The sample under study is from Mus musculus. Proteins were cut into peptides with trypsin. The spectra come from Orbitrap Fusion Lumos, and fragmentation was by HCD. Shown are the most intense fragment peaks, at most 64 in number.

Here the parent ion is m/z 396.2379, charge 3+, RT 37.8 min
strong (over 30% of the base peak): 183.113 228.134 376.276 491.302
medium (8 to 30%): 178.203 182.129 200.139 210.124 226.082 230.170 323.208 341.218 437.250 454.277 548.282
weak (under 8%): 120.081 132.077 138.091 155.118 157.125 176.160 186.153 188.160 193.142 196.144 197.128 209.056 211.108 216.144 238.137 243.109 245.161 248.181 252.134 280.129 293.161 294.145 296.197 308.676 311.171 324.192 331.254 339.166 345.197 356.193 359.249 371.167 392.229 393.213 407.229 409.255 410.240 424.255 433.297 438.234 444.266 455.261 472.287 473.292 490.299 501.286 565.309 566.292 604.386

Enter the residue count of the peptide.
Peptide length = 8 residues.

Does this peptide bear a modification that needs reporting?
Yes. Mods: a TMT 6/10/11-plex tag on K8.

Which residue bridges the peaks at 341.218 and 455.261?
The observed gap, 114.043, agrees with the residue mass of asparagine (N), 114.043.

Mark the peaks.
376.28: y1 +K[TMT6plex]
491.30: y2 +D
604.39: y3 +I
228.13: b2 +QV
341.22: b3 +L
455.26: b4 +N
359.25: y1-NH3
473.29: y2-H2O
210.12: b2-H2O
211.11: b2-NH3
323.21: b3-H2O
324.19: b3-NH3
437.25: b4-H2O
438.23: b4-NH3
565.31: b5-H2O
566.29: b5-NH3
200.14: a2
243.11: int(NQ)
356.19: int(LNQ)
230.17: whole tag

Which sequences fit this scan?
{"QVLNQIDK[TMT6plex]": "very strong"}

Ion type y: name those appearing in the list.
y1, y2 and y3.